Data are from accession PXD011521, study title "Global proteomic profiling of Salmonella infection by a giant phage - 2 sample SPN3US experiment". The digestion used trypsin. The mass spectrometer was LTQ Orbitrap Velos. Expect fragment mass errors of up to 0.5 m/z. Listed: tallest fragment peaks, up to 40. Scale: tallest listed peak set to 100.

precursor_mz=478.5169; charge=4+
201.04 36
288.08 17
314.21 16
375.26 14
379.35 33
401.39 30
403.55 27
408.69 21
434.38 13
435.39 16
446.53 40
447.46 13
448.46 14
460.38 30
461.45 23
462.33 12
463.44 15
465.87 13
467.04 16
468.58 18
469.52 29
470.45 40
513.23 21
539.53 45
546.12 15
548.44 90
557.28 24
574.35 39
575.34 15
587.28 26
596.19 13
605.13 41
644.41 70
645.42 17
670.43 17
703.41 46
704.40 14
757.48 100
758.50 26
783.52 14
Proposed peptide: LKQPANATVTAIEQAVEK (90%)
PTMs: none
Monoisotopic mass: 1910.0473 Da
Explained intensity: 34%
Backbone bonds with an ion: 5 of 17
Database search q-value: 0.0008
Stretches of unproven order: L1-A11, V16-K18
Peaks accounted for:
201.04 36 ?
288.08 17 ?
314.21 16 ?
375.26 14 y3
379.35 33 ?
401.39 30 ?
403.55 27 ?
408.69 21 ?
434.38 13 ?
435.39 16 ?
446.53 40 y4
447.46 13 y4 isotope
448.46 14 ?
460.38 30 ?
461.45 23 ?
462.33 12 ?
463.44 15 ?
465.87 13 ?
467.04 16 ?
468.58 18 ?
469.52 29 ?
470.45 40 ?
513.23 21 ?
539.53 45 b11-H2O++
546.12 15 ?
548.44 90 b11++
557.28 24 y5-NH3
574.35 39 y5
575.34 15 y5 isotope
587.28 26 ?
596.19 13 ?
605.13 41 b12++
644.41 70 ?
645.42 17 ?
670.43 17 ?
703.41 46 y6
704.40 14 y6 isotope
757.48 100 ?
758.50 26 ?
783.52 14 ?